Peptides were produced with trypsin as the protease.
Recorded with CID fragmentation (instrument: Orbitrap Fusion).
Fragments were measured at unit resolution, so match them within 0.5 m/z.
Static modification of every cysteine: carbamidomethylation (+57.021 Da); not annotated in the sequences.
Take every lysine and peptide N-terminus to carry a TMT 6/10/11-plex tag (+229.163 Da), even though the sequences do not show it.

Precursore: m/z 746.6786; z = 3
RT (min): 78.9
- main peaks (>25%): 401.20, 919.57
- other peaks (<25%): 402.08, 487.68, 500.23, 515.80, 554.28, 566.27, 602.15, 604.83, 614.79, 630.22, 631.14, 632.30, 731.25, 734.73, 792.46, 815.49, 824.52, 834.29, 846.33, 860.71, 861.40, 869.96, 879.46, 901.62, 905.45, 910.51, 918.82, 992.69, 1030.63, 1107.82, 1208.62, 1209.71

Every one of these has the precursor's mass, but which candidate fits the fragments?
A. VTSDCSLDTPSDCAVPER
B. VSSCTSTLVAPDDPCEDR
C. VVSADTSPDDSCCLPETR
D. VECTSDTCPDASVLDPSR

A fits best. Matched fragment ions of the b and y series: 14 for A, 0 for B, 2 for C and 0 for D.

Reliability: confident
Matched peaks: y3 (401.20); y3 iso1 (402.08); y4 (500.23); y9^2 (515.80); y10^2 (566.27); b9^2 (604.83); y6 (731.25); b5 (792.46); b13^2 (834.29); y7 (846.33); b14^2 (869.96); b6 (879.46); b15-H2O^2 (910.51); b15^2 (919.57); b7 (992.69); y9 (1030.63); b9 (1208.62); b9 iso1 (1209.71)